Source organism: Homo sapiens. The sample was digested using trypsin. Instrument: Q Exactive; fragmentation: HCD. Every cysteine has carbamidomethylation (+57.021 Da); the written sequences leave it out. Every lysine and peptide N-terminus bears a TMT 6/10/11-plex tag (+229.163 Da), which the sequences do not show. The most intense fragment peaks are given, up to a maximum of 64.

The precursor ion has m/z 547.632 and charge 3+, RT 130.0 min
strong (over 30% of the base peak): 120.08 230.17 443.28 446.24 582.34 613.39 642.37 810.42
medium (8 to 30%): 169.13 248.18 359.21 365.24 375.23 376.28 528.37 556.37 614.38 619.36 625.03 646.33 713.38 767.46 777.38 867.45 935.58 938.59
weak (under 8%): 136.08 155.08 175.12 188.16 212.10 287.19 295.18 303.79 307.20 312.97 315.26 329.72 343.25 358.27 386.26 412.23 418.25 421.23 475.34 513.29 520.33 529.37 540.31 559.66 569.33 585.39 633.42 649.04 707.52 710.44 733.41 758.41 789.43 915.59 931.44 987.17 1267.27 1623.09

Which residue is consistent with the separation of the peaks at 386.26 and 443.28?
That is a gap of 57.02, so it matches glycine (G) (residue mass 57.02).

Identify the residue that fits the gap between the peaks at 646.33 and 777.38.
Between the peaks lies a gap of 131.05, matching methionine (M), for which the residue mass is 131.04.

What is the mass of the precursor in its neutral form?
That works out to 1639.874 Da: (m/z − 1.00728) × 3.

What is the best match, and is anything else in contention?
  GVGLGPGPMGLM(ox)GPR, 0.98

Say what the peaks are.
{"y1": 175.12, "y6": 646.33, "y7": 777.38, "b1": 287.19, "b2": 386.26, "b3": 443.28, "b4": 556.37, "b5": 613.39, "b6": 710.44, "b7": 767.46, "y4-CH4SO": 412.23, "y6-CH4SO": 582.34, "y7-CH4SO": 713.38, "y8-CH4SO": 810.42, "y9-CH4SO": 867.45, "a2": 358.27, "a4": 528.37, "a5": 585.39, "int(GPG)": 212.10, "whole tag": 230.17}

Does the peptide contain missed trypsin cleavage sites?
None.

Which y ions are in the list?
y1, y6 and y7.

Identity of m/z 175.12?
The ion at m/z 175.12 is y1, corresponding to the last residue (R), charge 1+.